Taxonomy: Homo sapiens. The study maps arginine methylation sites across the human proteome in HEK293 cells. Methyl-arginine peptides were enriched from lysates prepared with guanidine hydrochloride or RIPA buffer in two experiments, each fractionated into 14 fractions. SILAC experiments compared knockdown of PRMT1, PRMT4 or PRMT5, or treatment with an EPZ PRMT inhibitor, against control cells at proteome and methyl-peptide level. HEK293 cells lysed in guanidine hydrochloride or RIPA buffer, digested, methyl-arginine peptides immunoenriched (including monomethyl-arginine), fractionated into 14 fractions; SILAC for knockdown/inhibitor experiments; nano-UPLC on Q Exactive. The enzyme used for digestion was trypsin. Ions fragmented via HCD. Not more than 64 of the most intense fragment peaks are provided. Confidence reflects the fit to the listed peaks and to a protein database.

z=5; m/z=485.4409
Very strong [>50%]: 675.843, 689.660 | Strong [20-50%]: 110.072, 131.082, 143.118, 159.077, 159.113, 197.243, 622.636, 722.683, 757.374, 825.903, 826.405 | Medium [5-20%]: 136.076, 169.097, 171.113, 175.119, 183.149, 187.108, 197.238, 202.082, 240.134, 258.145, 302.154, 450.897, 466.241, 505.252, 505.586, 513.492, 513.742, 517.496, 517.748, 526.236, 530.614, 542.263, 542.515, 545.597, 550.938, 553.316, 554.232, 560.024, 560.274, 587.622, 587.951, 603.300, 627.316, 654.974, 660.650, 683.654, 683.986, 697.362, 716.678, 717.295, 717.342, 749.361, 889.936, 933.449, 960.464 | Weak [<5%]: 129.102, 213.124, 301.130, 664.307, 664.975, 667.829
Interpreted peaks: y(1) 175.119, y(3) 466.241, y(4) 603.300, y(4)++ 302.154, y(9) 960.464, y(11)++ 627.316, y(12)++ 675.843, y(12)+++ 450.897, y(13)++ 757.374, y(13)+++ 505.252, y(14)++ 825.903, y(14)+++ 550.938, y(15)++ 889.936, y(16)++ 933.449, y(16)+++ 622.636, y(17)+++ 660.650, y(18)+++ 689.660, y(19)+++ 722.683, b(2) 187.108, b(3) 258.145, b(2)-H2O 169.097, b(3)-H2O 240.134, a(2) 159.113, int SA-CO 131.082, int AV-CO 143.118, int SA 159.077, int AV 171.113, int SN 202.082, int HY 301.130, Imm-H 110.072, Imm-Y 136.076, y(13)+++ M+1 505.586, y(14)++ M+1 826.405
Potential peptides:
#1 VSAVSNSQHYPHRGSGGVHQYR	high, 99%
Elemental formula: C103H155N37O32
Calculated monoisotopic mass: 2422.1639 Da
Precursor mass error: +1.7 ppm
Intensity explained: 73%
From protein: Histone-lysine N-methyltransferase SETD5 (SETD5, Q9C0A6)
Observed mass: 2422.168 Da
Order not shown by the fragments: V1-S2, H12-R13, G14-V18, Q20-Y21